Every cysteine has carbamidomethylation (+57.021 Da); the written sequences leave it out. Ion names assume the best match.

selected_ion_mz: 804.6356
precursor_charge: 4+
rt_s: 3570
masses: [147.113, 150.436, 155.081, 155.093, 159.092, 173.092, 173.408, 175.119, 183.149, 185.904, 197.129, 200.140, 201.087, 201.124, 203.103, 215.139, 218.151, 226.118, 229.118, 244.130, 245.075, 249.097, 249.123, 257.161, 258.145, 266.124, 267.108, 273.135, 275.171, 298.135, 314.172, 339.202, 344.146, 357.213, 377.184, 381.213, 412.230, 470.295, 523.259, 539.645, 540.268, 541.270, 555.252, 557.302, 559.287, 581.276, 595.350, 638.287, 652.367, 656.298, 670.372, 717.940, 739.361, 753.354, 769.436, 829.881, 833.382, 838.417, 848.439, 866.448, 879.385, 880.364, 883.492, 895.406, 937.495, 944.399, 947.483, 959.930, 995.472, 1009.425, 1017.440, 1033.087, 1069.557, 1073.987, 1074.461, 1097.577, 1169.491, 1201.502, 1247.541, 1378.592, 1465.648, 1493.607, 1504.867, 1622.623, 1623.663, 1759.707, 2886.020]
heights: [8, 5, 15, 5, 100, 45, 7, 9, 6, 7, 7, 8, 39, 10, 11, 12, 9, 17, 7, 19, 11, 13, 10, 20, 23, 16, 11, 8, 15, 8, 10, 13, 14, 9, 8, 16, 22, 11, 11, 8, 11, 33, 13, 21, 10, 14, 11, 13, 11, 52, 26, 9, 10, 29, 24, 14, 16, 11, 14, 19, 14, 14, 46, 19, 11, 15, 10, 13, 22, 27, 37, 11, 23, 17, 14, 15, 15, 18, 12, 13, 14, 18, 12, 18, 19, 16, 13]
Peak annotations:
m/z 147.113: y1
m/z 275.171: y2
m/z 412.230: y3
m/z 541.270: y4
m/z 833.382: y6
m/z 1247.541: y9
m/z 895.406: y14^2+
m/z 959.930: y15^2+
m/z 1017.440: y16^2+
m/z 1073.987: y17^2+
m/z 201.087: b2
m/z 314.172: b3
m/z 557.302: b5
m/z 670.372: b6
m/z 769.436: b7
m/z 883.492: b8
m/z 1069.557: b9
m/z 257.161: y2-H2O
m/z 258.145: y2-NH3
m/z 523.259: y4-H2O
m/z 944.399: y7-H2O
m/z 829.881: y13-NH3^2+
m/z 540.268: b5-NH3
m/z 652.367: b6-H2O
m/z 866.448: b8-NH3
m/z 173.092: a2
m/z 201.124: ID-CO internal
m/z 229.118: ID internal
m/z 244.130: DK internal
m/z 245.075: DE internal
m/z 249.097: EH-H2O internal
m/z 266.124: HQ internal
m/z 267.108: EH internal
m/z 357.213: IDK internal
m/z 470.295: IDKI internal
m/z 159.092: imm W
Matches:
  AEIDKIVNWLDENQQATREEYEEHQK (very high, 99%)
Modified residues: none
Elemental formula: C138H211N39O50
Calculated mass: 3214.5167 Da
Intensity explained: 53%
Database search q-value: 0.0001
From protein: Heat shock 70 kDa protein (MMYC01_202034, A0A175WDC7)
Residues: 561-586
Order not fixed by the main ion series: A1-E2, D4-K5, N13-T17, R18-E20, Y21-E22

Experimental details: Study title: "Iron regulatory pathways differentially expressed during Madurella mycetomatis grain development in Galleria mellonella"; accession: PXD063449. Taxon: Madurella mycetomatis. The sample: strain: MM55; material: mycelia; treatment: iron limitation; time: 7 days; medium: iron-deplete yeast nitrogen base with glucose and glutamine, pH 6.5; extract: SDS lysate, FASP tryptic digest. Digestion of the proteins employed trypsin. Setup: Q Exactive, HCD.